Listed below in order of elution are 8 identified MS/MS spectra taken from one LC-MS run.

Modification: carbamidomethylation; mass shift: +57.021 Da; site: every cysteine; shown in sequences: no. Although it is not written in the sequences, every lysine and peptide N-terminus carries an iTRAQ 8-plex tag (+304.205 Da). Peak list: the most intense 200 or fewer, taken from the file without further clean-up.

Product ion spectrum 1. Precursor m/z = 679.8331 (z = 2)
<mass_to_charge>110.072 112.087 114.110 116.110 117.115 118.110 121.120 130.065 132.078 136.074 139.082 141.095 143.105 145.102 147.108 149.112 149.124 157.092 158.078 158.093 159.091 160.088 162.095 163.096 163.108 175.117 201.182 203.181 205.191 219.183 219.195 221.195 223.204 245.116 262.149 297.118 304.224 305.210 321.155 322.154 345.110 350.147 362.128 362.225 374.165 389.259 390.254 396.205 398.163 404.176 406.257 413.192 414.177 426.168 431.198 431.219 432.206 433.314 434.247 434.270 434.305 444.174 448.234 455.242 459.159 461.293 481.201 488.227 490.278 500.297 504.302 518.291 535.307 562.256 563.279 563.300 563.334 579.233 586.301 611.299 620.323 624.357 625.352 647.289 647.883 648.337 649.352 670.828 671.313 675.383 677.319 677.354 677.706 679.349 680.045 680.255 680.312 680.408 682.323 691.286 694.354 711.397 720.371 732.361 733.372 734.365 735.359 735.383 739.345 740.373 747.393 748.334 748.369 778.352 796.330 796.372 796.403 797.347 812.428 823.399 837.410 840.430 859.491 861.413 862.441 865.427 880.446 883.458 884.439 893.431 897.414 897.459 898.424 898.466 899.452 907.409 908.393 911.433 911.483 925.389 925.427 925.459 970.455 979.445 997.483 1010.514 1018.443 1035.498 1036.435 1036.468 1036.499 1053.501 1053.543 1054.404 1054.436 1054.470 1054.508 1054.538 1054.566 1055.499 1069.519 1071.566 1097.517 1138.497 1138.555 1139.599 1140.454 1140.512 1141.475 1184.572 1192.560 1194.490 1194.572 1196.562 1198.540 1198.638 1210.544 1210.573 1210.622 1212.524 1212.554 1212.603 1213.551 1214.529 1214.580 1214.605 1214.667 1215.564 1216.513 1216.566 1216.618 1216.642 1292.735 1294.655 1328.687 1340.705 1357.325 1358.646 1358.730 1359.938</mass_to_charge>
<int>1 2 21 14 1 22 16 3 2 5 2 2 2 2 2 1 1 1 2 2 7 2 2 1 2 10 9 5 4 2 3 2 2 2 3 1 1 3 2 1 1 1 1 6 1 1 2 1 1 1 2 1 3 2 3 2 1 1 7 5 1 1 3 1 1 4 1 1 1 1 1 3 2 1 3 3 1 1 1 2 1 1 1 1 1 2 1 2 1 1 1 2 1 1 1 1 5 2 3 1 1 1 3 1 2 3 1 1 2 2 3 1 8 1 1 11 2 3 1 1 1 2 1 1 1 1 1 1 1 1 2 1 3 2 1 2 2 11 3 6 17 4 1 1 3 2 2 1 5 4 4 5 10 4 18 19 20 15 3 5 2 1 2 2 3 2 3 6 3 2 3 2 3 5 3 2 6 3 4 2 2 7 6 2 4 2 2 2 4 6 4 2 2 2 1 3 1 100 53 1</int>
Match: EEGGAYWSR [99%]
Protein match: Titin (TTN, A0ABI8A553)
Fragment matches:
175.117  y1
262.149  y2
448.234  y3
611.299  y4
682.323  y5
739.345  y6
796.372  y7
925.427  y8
434.247  b1
563.300  b2
620.323  b3
748.369  b5
911.433  b6
1097.517  b7
1184.572  b8
158.093  y1-NH3
431.198  y3-NH3
778.352  y7-H2O
907.409  y8-H2O
908.393  y8-NH3
893.431  b6-H2O
406.257  a1
535.307  a2
1069.519  a7
670.828  p-H2O^2
671.313  p-NH3^2
112.087  immonium R-NH3
136.074  immonium Y
159.091  immonium W
305.210  whole tag
114.110  tag reporter
116.110  tag reporter
117.115  tag reporter
118.110  tag reporter
121.120  tag reporter

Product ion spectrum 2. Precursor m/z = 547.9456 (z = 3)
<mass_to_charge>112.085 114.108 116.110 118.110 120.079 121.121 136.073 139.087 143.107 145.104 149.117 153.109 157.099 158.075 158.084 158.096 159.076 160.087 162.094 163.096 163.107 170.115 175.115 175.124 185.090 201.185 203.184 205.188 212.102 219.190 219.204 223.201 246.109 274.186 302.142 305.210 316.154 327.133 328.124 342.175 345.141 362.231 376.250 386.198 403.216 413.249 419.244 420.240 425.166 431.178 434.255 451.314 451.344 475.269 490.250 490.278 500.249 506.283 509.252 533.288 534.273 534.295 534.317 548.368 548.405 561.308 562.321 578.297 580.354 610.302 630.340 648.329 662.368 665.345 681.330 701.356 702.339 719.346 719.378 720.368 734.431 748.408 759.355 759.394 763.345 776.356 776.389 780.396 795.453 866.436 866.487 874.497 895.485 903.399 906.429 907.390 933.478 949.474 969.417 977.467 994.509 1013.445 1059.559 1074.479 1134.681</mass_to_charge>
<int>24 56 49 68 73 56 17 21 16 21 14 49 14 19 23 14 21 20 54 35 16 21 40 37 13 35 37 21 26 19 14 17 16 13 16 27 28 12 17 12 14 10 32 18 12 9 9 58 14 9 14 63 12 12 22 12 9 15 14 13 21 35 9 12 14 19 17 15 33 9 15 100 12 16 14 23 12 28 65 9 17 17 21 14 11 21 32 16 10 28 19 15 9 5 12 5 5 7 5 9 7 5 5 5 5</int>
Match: DNNQFASASLDR [99%]
Protein match: Coatomer subunit beta' (COPB2, A0ABI7XSD1)
Fragment matches:
561.308  y5
719.378  y7
866.436  y8
420.240  b1
534.273  b2
648.329  b3
776.389  b4
994.509  b6
158.096  y1-NH3
386.198  y3-NH3
316.154  y6-NH3^2
701.356  y7-H2O
702.339  y7-NH3
759.355  b4-NH3
906.429  b5-NH3
977.467  b6-NH3
506.283  a2
246.109  internal SAS
114.108  tag reporter
116.110  tag reporter
118.110  tag reporter
121.121  tag reporter

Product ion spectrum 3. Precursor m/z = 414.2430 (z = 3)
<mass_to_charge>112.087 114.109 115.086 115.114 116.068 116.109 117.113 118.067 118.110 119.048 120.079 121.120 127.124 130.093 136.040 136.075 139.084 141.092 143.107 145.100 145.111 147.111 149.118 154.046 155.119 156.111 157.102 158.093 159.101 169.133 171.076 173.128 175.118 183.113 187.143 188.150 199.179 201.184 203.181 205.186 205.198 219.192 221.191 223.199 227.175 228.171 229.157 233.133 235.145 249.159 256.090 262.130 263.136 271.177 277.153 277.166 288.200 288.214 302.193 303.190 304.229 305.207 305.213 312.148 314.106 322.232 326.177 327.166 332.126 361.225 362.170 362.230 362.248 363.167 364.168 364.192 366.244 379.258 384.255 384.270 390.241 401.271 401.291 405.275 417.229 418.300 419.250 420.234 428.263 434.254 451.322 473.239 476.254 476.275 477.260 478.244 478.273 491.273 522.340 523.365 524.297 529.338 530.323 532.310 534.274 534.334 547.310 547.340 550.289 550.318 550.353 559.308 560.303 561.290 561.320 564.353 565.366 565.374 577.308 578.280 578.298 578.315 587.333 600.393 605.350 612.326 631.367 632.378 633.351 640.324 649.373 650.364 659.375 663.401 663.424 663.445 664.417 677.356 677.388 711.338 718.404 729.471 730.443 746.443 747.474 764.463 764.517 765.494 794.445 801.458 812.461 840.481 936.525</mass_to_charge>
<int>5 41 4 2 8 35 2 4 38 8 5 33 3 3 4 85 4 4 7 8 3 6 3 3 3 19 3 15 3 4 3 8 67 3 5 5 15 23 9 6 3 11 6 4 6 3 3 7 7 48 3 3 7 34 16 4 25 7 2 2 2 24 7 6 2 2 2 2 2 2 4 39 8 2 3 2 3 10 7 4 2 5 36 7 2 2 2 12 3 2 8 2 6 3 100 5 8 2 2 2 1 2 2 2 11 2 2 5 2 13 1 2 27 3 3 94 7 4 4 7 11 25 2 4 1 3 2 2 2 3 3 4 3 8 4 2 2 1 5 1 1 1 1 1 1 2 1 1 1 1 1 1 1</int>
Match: GDTVYILR [99%]
Protein match: Sorbin and SH3 domain containing 2 (SORBS2, A0ABI7X4B2)
Fragment matches:
175.118  y1
288.200  y2
401.291  y3
564.353  y4
663.424  y5
764.463  y6
362.230  b1
477.260  b2
578.315  b3
677.388  b4
158.093  y1-NH3
271.177  y2-NH3
384.255  y3-NH3
560.303  b3-H2O
659.375  b4-H2O
550.318  a3
199.179  internal IL-CO
227.175  internal IL
390.241  internal YIL
112.087  immonium R-NH3
136.075  immonium Y
305.213  whole tag
114.109  tag reporter
115.114  tag reporter
116.109  tag reporter
117.113  tag reporter
118.110  tag reporter
121.120  tag reporter

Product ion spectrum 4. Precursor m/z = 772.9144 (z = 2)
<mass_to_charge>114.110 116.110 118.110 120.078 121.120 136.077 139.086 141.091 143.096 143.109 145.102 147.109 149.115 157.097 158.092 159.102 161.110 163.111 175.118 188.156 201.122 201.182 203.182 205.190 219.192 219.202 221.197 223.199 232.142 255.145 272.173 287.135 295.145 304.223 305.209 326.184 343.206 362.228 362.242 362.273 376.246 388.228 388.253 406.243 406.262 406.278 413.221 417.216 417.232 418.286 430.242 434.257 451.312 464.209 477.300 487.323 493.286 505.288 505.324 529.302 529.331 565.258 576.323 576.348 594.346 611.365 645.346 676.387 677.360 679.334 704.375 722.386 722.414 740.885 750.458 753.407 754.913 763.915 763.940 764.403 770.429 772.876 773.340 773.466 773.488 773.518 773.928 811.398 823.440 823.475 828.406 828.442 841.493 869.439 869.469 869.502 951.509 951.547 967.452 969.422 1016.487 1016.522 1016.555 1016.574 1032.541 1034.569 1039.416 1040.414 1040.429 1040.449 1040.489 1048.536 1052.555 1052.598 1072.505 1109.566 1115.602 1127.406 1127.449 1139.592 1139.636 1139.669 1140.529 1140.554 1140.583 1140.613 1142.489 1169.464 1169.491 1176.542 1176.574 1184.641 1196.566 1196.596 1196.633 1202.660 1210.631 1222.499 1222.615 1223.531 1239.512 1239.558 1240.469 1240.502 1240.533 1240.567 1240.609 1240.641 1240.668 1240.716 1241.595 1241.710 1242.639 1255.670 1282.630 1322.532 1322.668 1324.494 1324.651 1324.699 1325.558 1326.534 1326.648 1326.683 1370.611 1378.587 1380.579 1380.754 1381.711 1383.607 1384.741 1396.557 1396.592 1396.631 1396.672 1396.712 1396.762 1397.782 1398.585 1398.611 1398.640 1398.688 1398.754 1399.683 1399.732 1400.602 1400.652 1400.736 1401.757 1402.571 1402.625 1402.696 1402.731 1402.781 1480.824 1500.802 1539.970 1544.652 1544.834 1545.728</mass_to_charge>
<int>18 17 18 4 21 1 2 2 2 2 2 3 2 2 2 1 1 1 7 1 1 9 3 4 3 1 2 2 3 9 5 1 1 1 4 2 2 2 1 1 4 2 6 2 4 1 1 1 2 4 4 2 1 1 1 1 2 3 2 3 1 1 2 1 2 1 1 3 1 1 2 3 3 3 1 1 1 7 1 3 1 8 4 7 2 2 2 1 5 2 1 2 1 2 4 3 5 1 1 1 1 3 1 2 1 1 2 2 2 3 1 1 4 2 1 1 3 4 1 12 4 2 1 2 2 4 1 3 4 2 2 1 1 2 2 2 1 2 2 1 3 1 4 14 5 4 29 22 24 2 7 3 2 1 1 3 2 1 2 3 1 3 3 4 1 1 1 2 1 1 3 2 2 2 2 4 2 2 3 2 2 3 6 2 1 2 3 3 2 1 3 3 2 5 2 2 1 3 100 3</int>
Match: TSTQFFVSAPR [90%]
Protein match: Non-specific serine/threonine protein kinase (TMEM132A, A0ABI7ZWD4)
Fragment matches:
175.118  y1
272.173  y2
343.206  y3
430.242  y4
529.302  y5
676.387  y6
823.440  y7
951.509  y8
1052.555  y9
1139.592  y10
406.262  b1
493.286  b2
594.346  b3
722.386  b4
869.469  b5
1016.522  b6
1115.602  b7
1202.660  b8
158.092  y1-NH3
255.145  y2-NH3
326.184  y3-NH3
413.221  y4-NH3
576.323  b3-H2O
704.375  b4-H2O
1184.641  b8-H2O
1255.670  b9-H2O
763.915  p-H2O^2
764.403  p-NH3^2
1544.834  p
114.110  tag reporter
116.110  tag reporter
118.110  tag reporter
121.120  tag reporter

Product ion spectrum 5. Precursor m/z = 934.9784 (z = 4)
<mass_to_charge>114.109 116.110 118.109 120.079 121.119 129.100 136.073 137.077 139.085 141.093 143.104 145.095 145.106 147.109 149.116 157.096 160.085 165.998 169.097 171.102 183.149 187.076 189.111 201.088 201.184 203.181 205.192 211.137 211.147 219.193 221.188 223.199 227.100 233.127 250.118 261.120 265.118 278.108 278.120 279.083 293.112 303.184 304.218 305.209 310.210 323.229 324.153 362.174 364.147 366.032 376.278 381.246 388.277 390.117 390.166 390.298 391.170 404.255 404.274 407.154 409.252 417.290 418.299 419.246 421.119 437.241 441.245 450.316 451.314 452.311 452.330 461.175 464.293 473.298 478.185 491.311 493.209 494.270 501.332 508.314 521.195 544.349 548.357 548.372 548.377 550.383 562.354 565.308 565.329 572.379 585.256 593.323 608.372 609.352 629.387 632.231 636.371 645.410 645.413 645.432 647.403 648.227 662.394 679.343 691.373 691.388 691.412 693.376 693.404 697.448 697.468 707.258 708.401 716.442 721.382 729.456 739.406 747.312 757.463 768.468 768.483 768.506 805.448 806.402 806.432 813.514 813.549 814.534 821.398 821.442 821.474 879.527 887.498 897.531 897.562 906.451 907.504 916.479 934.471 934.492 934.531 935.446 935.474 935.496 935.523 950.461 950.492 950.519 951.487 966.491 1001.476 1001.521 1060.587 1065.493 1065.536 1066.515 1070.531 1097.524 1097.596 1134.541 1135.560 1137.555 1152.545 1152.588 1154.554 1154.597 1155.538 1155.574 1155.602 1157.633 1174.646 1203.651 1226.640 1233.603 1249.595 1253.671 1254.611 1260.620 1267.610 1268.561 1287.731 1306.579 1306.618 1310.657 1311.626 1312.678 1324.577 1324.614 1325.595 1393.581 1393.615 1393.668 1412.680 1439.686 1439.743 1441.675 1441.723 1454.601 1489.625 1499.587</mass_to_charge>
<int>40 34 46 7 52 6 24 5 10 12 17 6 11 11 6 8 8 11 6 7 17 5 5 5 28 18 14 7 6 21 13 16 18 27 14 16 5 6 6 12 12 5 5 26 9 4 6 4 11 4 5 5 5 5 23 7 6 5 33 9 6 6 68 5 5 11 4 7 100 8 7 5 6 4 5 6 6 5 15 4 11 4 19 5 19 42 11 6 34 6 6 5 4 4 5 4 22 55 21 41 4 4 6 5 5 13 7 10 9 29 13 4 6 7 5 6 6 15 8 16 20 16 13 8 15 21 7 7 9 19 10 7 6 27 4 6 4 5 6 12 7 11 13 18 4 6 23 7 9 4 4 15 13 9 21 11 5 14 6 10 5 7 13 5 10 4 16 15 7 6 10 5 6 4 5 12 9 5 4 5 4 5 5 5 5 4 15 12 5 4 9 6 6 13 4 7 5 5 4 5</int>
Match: VSAENEYGVGEPYEMPEPIVATEQPAPPK [90%]
Protein match: Titin (TTN, A0ABI8A553)
Fragment matches:
451.314  y1
548.377  y2
645.432  y3
716.442  y4
813.514  y5
404.274  b1
491.311  b2
562.354  b3
691.388  b4
805.448  b5
1097.524  b7
1154.554  b8
1310.657  b10
1439.686  b11
1233.603  y20-H2O^2
1393.668  y23-NH3^2
473.298  b2-H2O
916.479  b6-H2O
1137.555  b8-NH3
376.278  a1
310.210  internal PIV
324.153  internal PEP
381.246  internal PIVA
390.166  internal EPY
407.154  internal NEY
136.073  immonium Y
305.209  whole tag
114.109  tag reporter
116.110  tag reporter
118.109  tag reporter
121.119  tag reporter
137.077  immonium Y iso1
391.170  internal EPY iso1

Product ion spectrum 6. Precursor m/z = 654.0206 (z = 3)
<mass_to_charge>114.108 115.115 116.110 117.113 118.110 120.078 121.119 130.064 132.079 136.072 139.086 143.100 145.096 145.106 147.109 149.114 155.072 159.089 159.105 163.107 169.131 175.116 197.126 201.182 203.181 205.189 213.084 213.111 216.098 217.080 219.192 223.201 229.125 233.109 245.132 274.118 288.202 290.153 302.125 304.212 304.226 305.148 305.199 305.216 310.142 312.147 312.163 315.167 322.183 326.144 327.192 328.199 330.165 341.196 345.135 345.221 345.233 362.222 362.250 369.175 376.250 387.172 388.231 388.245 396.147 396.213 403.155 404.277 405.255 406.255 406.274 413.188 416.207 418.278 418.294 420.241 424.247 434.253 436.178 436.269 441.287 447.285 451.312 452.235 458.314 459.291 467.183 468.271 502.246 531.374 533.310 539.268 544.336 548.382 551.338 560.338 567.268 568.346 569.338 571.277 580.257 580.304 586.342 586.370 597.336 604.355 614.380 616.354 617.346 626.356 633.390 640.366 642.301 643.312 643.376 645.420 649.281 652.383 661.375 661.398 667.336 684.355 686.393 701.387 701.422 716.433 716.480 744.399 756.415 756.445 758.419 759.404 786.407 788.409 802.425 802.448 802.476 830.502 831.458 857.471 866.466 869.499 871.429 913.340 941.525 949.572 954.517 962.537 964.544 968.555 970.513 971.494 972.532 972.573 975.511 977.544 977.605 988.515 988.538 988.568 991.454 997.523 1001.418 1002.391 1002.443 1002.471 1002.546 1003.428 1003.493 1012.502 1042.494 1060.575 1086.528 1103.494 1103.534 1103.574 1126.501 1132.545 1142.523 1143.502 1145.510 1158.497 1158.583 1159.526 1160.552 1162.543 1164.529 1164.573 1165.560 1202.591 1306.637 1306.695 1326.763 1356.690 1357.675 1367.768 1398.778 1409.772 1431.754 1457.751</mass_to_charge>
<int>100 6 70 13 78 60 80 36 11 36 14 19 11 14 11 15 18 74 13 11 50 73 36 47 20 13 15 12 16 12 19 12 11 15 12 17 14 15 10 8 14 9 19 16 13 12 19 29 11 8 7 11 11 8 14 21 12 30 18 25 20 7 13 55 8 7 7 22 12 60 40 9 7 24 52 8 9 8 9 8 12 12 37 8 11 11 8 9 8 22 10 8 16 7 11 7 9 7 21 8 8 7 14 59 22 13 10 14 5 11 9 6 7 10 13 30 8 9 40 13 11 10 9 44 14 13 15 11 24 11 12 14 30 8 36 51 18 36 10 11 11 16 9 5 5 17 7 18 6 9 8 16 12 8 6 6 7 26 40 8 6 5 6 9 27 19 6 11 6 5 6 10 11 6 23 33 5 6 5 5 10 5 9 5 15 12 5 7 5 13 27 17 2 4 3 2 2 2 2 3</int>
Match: TPTGPVDWTDQLGLR [99%]
Protein match: FACT complex subunit SSRP1 (TNKS1BP1, A0ABI7YJM3)
Fragment matches:
175.116  y1
288.202  y2
345.221  y3
586.370  y5
701.387  y6
802.448  y7
988.515  y8
1103.534  y9
1202.591  y10
1356.690  y12
1457.751  y13
406.255  b1
604.355  b3
661.375  b4
758.419  b5
972.532  b7
1158.583  b8
328.199  y3-NH3
441.287  y4-NH3
569.338  y5-NH3
684.355  y6-NH3
970.513  y8-H2O
971.494  y8-NH3
1086.528  y9-NH3
586.342  b3-H2O
643.376  b4-H2O
954.517  b7-H2O
345.135  internal TDQ
369.175  internal GPVD
403.155  internal DWT
567.268  internal PTGPVD
159.089  immonium W
114.108  tag reporter
115.115  tag reporter
116.110  tag reporter
117.113  tag reporter
118.110  tag reporter
121.119  tag reporter

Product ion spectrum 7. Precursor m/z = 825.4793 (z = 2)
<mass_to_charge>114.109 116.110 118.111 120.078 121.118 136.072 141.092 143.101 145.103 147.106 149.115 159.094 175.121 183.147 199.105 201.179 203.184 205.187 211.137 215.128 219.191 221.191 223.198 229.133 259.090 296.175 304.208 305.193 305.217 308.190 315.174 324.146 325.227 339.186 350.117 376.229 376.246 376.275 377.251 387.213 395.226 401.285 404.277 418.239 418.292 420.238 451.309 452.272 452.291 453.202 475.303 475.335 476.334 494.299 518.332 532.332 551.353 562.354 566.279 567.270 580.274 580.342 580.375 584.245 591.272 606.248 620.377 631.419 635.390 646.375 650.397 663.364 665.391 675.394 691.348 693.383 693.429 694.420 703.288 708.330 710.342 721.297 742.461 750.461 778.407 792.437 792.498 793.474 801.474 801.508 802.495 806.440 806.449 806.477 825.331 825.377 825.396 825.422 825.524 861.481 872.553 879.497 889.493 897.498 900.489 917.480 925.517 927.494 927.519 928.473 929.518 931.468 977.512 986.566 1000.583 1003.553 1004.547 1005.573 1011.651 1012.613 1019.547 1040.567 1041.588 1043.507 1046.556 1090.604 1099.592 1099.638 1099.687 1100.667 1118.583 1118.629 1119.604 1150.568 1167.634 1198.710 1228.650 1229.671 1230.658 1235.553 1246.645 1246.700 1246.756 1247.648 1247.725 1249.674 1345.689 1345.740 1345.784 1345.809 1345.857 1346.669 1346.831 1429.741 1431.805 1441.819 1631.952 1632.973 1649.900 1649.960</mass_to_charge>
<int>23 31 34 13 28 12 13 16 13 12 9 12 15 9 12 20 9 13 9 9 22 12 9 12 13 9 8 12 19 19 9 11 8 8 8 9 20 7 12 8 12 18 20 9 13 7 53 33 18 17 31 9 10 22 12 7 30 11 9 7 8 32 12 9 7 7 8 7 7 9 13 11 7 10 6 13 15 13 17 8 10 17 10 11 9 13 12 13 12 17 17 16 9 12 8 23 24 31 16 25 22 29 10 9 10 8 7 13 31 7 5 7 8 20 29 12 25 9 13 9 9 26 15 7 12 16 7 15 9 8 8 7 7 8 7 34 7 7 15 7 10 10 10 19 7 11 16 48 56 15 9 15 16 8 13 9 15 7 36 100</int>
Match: VQMDMLQVLLR [85%]
Protein match: DNA polymerase (POLD1, A0ABI8ALY7)
Fragment matches:
175.121  y1
401.285  y3
872.553  y7
1246.645  y10
404.277  b1
532.332  b2
778.407  b4
1150.568  b7
1249.674  b8
1228.650  y10-H2O
1345.740  b9-NH3
635.390  a3
114.109  tag reporter
116.110  tag reporter
118.111  tag reporter
121.118  tag reporter

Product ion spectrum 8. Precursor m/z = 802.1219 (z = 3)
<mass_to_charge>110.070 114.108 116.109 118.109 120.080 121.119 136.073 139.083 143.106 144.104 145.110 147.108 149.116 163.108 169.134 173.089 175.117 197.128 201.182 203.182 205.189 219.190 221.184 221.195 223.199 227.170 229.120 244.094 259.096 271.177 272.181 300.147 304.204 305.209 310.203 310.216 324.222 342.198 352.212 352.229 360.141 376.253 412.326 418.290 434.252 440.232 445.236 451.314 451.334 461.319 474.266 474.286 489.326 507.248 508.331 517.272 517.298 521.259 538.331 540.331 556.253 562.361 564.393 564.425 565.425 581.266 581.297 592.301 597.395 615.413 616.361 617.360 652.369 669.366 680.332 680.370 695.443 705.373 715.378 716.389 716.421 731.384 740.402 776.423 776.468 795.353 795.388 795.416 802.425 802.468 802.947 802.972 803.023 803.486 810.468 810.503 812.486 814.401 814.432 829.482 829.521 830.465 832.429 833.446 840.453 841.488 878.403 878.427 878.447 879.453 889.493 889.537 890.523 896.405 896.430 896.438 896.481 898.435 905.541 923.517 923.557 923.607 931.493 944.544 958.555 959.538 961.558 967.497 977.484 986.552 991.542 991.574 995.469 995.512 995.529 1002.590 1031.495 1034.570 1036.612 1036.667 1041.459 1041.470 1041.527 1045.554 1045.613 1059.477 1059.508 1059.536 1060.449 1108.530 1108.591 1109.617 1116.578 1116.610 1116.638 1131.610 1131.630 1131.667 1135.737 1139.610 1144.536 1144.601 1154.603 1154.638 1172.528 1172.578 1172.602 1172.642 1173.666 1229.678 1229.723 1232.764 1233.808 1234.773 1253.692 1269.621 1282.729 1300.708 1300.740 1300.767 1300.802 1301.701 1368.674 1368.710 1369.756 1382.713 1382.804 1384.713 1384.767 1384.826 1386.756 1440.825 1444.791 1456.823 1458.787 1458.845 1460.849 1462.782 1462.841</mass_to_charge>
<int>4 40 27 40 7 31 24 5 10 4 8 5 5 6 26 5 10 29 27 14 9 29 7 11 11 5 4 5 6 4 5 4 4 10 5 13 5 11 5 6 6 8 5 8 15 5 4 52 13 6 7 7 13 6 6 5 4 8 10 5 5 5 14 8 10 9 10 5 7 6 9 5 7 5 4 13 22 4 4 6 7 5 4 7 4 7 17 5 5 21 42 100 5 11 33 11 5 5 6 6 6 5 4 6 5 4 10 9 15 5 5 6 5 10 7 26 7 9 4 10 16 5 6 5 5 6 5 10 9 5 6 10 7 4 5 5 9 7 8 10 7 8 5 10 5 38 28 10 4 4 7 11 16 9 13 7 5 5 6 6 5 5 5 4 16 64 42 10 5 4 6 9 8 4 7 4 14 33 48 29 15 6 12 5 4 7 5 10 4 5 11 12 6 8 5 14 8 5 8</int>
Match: EM[+15.9949]VDTYLPVILDMIK [90%]
Protein match: Prosaposin (PSAP, A0ABI7YHN0)
Fragment matches:
451.314  y1
564.393  y2
695.443  y3
810.468  y4
923.557  y5
1232.764  y8
434.252  b1
581.297  b2
680.370  b3
795.388  b4
896.430  b5
1059.508  b6
1172.578  b7
1269.621  b8
1368.710  b9
905.541  y5-H2O
616.361  b3-CH4SO
731.384  b4-CH4SO
878.427  b5-H2O
1041.470  b6-H2O
652.369  a3
1031.495  a6
669.366  internal PVILDM
136.073  immonium Y
114.108  tag reporter
116.109  tag reporter
118.109  tag reporter
121.119  tag reporter
617.360  b3-CH4SO iso1

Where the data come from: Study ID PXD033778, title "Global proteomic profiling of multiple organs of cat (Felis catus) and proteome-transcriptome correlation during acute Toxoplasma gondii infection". The sample comes from Felis catus. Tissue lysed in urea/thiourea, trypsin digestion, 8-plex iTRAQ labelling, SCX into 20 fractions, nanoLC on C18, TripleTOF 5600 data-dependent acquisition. Conditions of this sample: time: 7 days post-infection. Protease used: trypsin. Source instrument: TripleTOF 5600.